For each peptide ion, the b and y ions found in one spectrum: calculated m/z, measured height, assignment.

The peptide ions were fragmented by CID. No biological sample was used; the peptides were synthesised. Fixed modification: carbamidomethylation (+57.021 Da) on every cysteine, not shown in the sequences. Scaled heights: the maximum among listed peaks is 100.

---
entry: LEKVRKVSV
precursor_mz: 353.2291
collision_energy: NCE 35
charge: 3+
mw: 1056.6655
productMz: [472.80, 470.80, 243.13, 427.28, 344.23, 118.09, 205.12, 216.64, 371.23, 687.45, 588.38, 294.70, 377.75, 432.28, 304.19, 754.49, 626.40, 235.65, 186.12, 815.55]
abundance: [100, 13, 9, 8, 6, 3, 2, 2, 2, 1, 1, 1, 1, 1, 1, 1, 1, 1, 1, 1]
label: ["y_8^2", "b_8^2", "b_2", "b_7^2", "y_6^2", "y_1", "y_2", "y_4^2", "b_3", "y_6", "y_5", "y_5^2", "b_6^2", "y_4", "y_3", "b_6", "b_5", "b_4^2", "b_3^2", "y_7"]

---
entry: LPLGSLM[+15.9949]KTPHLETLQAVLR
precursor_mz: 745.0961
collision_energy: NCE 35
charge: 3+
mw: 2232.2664
productMz: [955.53, 929.54, 717.39, 1012.07, 824.46, 586.37, 800.50, 1042.63, 767.92, 638.87, 652.87, 596.33, 590.35, 699.45, 728.40, 924.01, 883.50, 927.02, 826.96, 856.50, 689.40, 1276.74, 888.49, 1060.60, 973.54, 957.54, 458.31, 288.20, 581.37, 1179.68, 753.44, 1377.78, 381.25, 387.27, 1191.66, 468.28, 479.28, 324.23, 465.27, 1304.74, 527.80, 400.75, 211.14, 350.23, 1054.60, 1505.88, 1647.91]
abundance: [100, 75, 75, 71, 58, 52, 38, 37, 36, 36, 36, 30, 29, 29, 28, 28, 27, 26, 26, 24, 21, 21, 19, 18, 17, 16, 12, 10, 8, 7, 7, 7, 7, 6, 6, 5, 4, 4, 4, 3, 2, 2, 2, 2, 1, 1, 1]
label: ["y_17^2", "y_8", "b_13^2", "y_18^2", "b_15^2", "y_5", "y_7", "y_9", "b_14^2", "y_11^2", "b_12^2", "b_11^2", "y_10^2", "y_6", "b_7", "b_17^2", "y_15^2", "y_16^2", "y_14^2", "b_8", "y_12^2", "y_11", "b_16^2", "y_19^2", "b_18^2", "b_9", "y_4", "y_2", "b_6", "y_10", "y_13^2", "y_12", "b_4", "y_3", "b_11", "b_5", "b_9^2", "b_3", "y_8^2", "b_12", "b_10^2", "y_7^2", "b_2", "y_6^2", "b_10", "y_13", "b_15"]

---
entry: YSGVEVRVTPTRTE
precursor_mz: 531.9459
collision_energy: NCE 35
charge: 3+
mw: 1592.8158
productMz: [595.31, 715.88, 594.32, 603.31, 251.10, 643.86, 496.26, 723.89, 407.19, 480.27, 803.43, 704.36, 445.74, 506.26, 308.12, 402.22, 536.24, 991.52, 352.68, 791.40, 890.47, 396.21, 635.30, 249.11, 405.21, 529.80, 203.11, 959.53, 1058.60]
abundance: [100, 96, 88, 81, 49, 22, 18, 13, 13, 12, 9, 8, 7, 5, 4, 4, 4, 3, 3, 3, 3, 3, 2, 1, 1, 1, 1, 1, 1]
label: ["b_11^2", "y_13^2", "y_10^2", "y_5", "b_2", "y_11^2", "b_9^2", "b_13^2", "b_4", "y_8^2", "y_7", "y_6", "b_8^2", "y_4", "b_3", "y_7^2", "b_5", "b_9", "y_6^2", "b_7", "b_8", "b_7^2", "b_6", "y_2", "y_3", "y_9^2", "y_3^2", "y_8", "y_9"]

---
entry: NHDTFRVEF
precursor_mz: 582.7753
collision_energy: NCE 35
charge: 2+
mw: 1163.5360
productMz: [913.44, 500.24, 525.75, 457.22, 798.41, 252.11, 550.30, 697.37, 367.14, 870.42, 435.71, 349.19, 386.18, 468.18, 771.35, 999.46, 295.13, 394.20, 615.25, 166.09, 1050.50, 308.13]
abundance: [100, 83, 50, 43, 39, 36, 21, 14, 11, 11, 10, 7, 6, 6, 5, 4, 2, 2, 2, 1, 1, 1]
label: ["y_7", "b_8^2", "y_8^2", "y_7^2", "y_6", "b_2", "y_4", "y_5", "b_3", "b_7", "b_7^2", "y_5^2", "b_6^2", "b_4", "b_6", "b_8", "y_2", "y_3", "b_5", "y_1", "y_8", "b_5^2"]

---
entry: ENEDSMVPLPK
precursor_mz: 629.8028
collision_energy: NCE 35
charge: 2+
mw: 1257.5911
productMz: [454.30, 553.37, 244.09, 244.17, 1015.44, 1015.51, 684.41, 771.44, 805.30, 886.47, 706.23, 357.25, 373.14, 488.16, 575.19, 1112.49, 902.36, 508.26, 565.28, 1129.56, 386.23, 277.19]
abundance: [100, 29, 20, 20, 15, 15, 13, 13, 13, 12, 3, 2, 2, 2, 1, 1, 1, 1, 1, 1, 1, 1]
label: ["y_4", "y_5", "b_2", "y_2", "b_9", "y_9", "y_6", "y_7", "b_7", "y_8", "b_6", "y_3", "b_3", "b_4", "b_5", "b_10", "b_8", "y_9^2", "y_10^2", "y_10", "y_7^2", "y_5^2"]

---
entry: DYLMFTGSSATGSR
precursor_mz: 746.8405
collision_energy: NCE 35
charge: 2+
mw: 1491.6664
productMz: [970.46, 823.39, 722.34, 578.29, 392.18, 523.22, 670.29, 1101.50, 412.20, 771.34, 665.32, 420.22, 491.26, 607.80, 915.39, 828.36, 279.10, 689.33, 1174.51, 1318.56, 319.17, 1073.46, 1002.42, 551.25, 262.15, 1214.58, 1231.53, 333.16]
abundance: [100, 87, 83, 83, 60, 58, 49, 44, 41, 41, 37, 36, 26, 24, 22, 21, 20, 18, 18, 17, 16, 14, 12, 10, 8, 8, 5, 4]
label: ["y_10", "y_9", "y_8", "y_6", "b_3", "b_4", "b_5", "y_11", "y_9^2", "b_6", "y_7", "y_4", "y_5", "y_12^2", "b_8", "b_7", "b_2", "y_13^2", "b_11", "b_13", "y_3", "b_10", "b_9", "y_11^2", "y_2", "y_12", "b_12", "y_7^2"]

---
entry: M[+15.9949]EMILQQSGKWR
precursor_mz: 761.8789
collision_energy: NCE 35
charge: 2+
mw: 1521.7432
productMz: [1002.55, 889.46, 408.13, 633.35, 890.41, 623.84, 1115.63, 361.20, 546.31, 634.29, 521.21, 277.09, 558.32, 1246.67, 1348.64, 489.29, 1162.56, 977.44, 501.78, 688.36, 1034.46, 581.78, 445.24, 1375.72, 381.21, 674.82, 762.35]
abundance: [100, 87, 50, 48, 43, 43, 32, 26, 25, 25, 22, 11, 10, 9, 8, 7, 6, 5, 5, 4, 2, 1, 1, 1, 1, 1, 1]
label: ["y_8", "y_7", "b_3", "y_5", "b_7", "y_10^2", "y_9", "y_2", "y_4", "b_5", "b_4", "b_2", "y_9^2", "y_10", "b_11", "y_3", "b_10", "b_8", "y_8^2", "y_11^2", "b_9", "b_10^2", "y_7^2", "y_11", "y_6^2", "b_11^2", "b_6"]

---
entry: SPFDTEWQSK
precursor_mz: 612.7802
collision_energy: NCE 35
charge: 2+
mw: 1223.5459
productMz: [569.26, 893.40, 778.37, 548.24, 548.28, 1040.47, 677.28, 677.33, 447.19, 447.20, 520.74, 991.42, 332.16, 234.14, 362.20, 863.36, 1078.45, 185.09, 339.17, 1137.52]
abundance: [100, 97, 87, 71, 71, 69, 49, 49, 44, 44, 41, 20, 18, 17, 12, 10, 9, 5, 1, 1]
label: ["y_9^2", "y_7", "y_6", "b_5", "y_4", "y_8", "b_6", "y_5", "b_4", "y_7^2", "y_8^2", "b_8", "b_3", "y_2", "y_3", "b_7", "b_9", "b_2", "y_5^2", "y_9"]

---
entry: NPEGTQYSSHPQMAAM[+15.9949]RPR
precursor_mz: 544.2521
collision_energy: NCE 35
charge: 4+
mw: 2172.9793
productMz: [649.32, 462.22, 537.27, 774.36, 692.83, 559.26, 687.32, 433.21, 341.15, 212.10, 358.52, 404.20, 398.17, 575.31, 288.16, 424.72, 646.35, 888.92, 488.74, 667.30, 551.23, 428.27, 634.95, 873.86, 729.31, 175.12, 877.37, 790.34, 663.79, 764.83, 326.17, 964.40, 272.17, 917.43, 717.38, 1101.46, 848.42, 216.12]
abundance: [100, 26, 13, 12, 11, 8, 8, 8, 5, 5, 4, 3, 3, 2, 1, 1, 1, 1, 1, 1, 1, 1, 1, 1, 1, 1, 1, 1, 1, 1, 1, 1, 1, 1, 1, 1, 1, 1]
label: ["y_11^2", "y_12^3", "y_9^2", "y_13^2", "y_12^2", "y_14^3", "y_18^3", "y_11^3", "b_3", "b_2", "y_9^3", "y_10^3", "b_4", "y_4", "y_4^2", "y_7^2", "y_5", "y_15^2", "y_8^2", "b_18^3", "b_10^2", "y_3", "b_17^3", "b_16^2", "b_13^2", "y_1", "b_8", "b_7", "b_12^2", "b_14^2", "y_8^3", "b_9", "y_2", "y_16^2", "y_6", "b_10", "y_7", "y_5^3"]

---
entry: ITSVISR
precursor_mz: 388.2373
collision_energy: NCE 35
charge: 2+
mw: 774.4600
productMz: [561.34, 215.14, 375.24, 662.38, 474.30, 262.15, 302.17, 175.12, 401.24, 514.32, 281.17, 331.70, 601.36, 237.66]
abundance: [100, 41, 16, 12, 7, 5, 3, 3, 3, 2, 1, 1, 1, 1]
label: ["y_5", "b_2", "y_3", "y_6", "y_4", "y_2", "b_3", "y_1", "b_4", "b_5", "y_5^2", "y_6^2", "b_6", "y_4^2"]